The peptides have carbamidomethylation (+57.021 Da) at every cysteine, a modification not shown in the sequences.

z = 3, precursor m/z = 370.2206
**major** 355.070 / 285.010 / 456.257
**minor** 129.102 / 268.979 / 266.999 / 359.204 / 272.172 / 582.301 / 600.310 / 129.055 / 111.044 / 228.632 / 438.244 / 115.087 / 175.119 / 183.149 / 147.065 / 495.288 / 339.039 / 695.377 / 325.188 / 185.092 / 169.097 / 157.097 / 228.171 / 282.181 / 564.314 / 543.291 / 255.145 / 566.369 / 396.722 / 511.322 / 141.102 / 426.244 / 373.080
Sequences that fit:
- VKAPLGSPSPR - 99%
Mods: none; Theoretical neutral mass: 1107.6400 Da; Bonds covered: 7 of 10; Species: Homo sapiens; Precursor neutral mass: 1107.640 Da; Order not shown by the fragments: V1-K2, A3-L5
Identified fragments:
y1 175.119
y2 272.172
y3 359.204
y4 456.257
y4^2+ 228.632
y5 543.291
y6 600.310
b2 228.171
b6 566.369
y2-NH3 255.145
y4-H2O 438.244
y6-H2O 582.301
y7-H2O 695.377
y8-H2O^2+ 396.722
b3-NH3 282.181
b3-H2O^2+ 141.102

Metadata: The sample was sourced from Homo sapiens. Fragmentation by HCD.